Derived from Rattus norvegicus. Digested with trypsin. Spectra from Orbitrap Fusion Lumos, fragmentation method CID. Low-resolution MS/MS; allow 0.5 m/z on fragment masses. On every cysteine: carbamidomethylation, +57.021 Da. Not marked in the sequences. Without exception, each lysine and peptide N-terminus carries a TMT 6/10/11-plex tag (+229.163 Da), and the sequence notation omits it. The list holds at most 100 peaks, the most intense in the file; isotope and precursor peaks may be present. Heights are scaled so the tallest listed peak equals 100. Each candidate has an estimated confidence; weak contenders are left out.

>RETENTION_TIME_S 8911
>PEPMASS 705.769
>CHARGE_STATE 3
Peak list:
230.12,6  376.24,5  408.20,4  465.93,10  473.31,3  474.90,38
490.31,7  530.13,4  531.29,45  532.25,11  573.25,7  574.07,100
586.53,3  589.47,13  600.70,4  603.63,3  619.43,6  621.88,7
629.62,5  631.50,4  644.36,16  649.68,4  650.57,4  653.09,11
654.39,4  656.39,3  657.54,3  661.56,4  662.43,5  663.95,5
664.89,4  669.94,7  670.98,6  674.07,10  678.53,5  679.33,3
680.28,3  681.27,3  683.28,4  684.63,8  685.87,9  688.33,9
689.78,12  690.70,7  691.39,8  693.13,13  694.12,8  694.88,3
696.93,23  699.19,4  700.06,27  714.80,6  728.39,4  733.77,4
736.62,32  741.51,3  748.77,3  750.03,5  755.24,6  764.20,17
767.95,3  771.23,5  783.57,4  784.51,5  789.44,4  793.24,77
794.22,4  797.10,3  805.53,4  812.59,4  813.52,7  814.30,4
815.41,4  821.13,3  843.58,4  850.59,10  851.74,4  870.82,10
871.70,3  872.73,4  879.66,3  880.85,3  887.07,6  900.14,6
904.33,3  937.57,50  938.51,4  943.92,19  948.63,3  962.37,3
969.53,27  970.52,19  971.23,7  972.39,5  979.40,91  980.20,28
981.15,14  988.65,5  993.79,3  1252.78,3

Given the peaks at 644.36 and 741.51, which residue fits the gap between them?
Gap 97.15: proline (P), residue mass 97.05.

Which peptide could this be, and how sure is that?
SVDIPLDKTVVNK
Estimated probability: 99%
Next best: -

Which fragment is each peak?
376.24 = y1, 490.31 = y2, 589.47 = y3, 789.44 = y5, 574.07 = y6^2+, 631.50 = y7^2+, 736.62 = y9^2+, 793.24 = y10^2+, 850.59 = y11^2+, 900.14 = y12^2+, 531.29 = b3, 644.36 = b4, 741.51 = b5, 969.53 = b7, 764.20 = b10^2+, 870.82 = b12^2+, 688.33 = y4 or y8^2+, 700.06 = p-H2O^3+, 532.25 = b3 isotope, 970.52 = b7 isotope

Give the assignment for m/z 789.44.
m/z 789.44: y5, the last 5 residues (TVVNK), charge 1+.

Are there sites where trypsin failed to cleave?
Missed cleavage count: 1; located after K8.

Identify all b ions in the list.
b3, b4, b5, b7, b10 and b12.

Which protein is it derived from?
Large ribosomal subunit protein eL27 (Rpl27, P61354), residues 86 to 98; number of other genes with the same peptide: 3.